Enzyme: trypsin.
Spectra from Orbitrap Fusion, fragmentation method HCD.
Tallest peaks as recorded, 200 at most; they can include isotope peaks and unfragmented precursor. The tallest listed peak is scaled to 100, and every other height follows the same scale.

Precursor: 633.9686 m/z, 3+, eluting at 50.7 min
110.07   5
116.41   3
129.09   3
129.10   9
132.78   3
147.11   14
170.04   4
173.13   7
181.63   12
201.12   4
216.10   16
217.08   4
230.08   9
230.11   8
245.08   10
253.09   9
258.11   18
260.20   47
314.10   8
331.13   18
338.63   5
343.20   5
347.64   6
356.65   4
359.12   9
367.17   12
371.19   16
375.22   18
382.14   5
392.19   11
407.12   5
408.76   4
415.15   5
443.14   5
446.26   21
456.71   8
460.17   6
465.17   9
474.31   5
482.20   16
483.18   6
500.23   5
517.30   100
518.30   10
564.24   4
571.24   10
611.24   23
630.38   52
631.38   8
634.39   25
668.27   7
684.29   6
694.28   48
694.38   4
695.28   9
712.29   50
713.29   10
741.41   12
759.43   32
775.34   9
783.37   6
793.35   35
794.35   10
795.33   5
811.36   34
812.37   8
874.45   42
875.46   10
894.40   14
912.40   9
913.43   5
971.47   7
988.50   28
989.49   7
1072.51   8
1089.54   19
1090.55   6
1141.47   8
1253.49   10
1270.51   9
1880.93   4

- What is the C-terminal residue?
  Residue: lysine (K).

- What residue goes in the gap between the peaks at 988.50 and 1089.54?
  The two peaks differ by 101.04; this matches threonine (T), residue mass 101.05.

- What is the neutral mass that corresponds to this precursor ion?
  Applying (m/z − 1.00728) × 3 yields 1898.884 Da.

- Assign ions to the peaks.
  147.11 y1 +K | 260.20 y2 +L | 375.22 y3 +D | 446.26 y4 +A | 517.30 y5 +A | 630.38 y6 +I | 759.43 y7 +E | 874.45 y8 +D | 988.50 y9 +N | 1089.54 y10 +T | 230.11 b2 +TQ | 367.17 b3 +H | 482.20 b4 +D | 611.24 b5 +E | 712.29 b6 +T | 356.65 b6^2 | 811.36 b7 +V | 912.40 b8 +T | 456.71 b8^2 | 1141.47 b10 +ND | 571.24 b10^2 | 1270.51 b11 +E | 129.10 y1-H2O | 741.41 y7-H2O | 971.47 y9-NH3 | 1072.51 y10-NH3 | 465.17 b4-NH3 | 694.28 b6-H2O | 347.64 b6-H2O^2 | 793.35 b7-H2O | 894.40 b8-H2O | 1253.49 b11-NH3 | 684.29 a6 | 783.37 a7 | 173.13 internal TV-CO | 201.12 internal TV | 216.10 internal TN | 217.08 internal DE-CO | 230.08 internal ND | 245.08 internal DE | 253.09 internal HD | 258.11 internal AAD | 331.13 internal TND | 359.12 internal NDE | 371.19 internal IAAD | 382.14 internal HDE | 460.17 internal TNDE | 483.18 internal HDET | 110.07 imm(H) | 518.30 y5 13C | 631.38 y6 13C | 695.28 b6-H2O 13C | 713.29 b6 13C | 794.35 b7-H2O 13C | 812.37 b7 13C | 875.46 y8 13C | 989.49 y9 13C | 1090.55 y10 13C

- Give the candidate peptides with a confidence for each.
    TQHDETVTNDEIAADLK, 0.99

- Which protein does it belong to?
  S-adenosylmethionine synthase 3 (METK3, Q9SJL8), residues 195 to 211 (shared; other genes: 1).

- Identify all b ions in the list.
  b2, b3, b4, b5, b6, b7, b8, b10 and b11.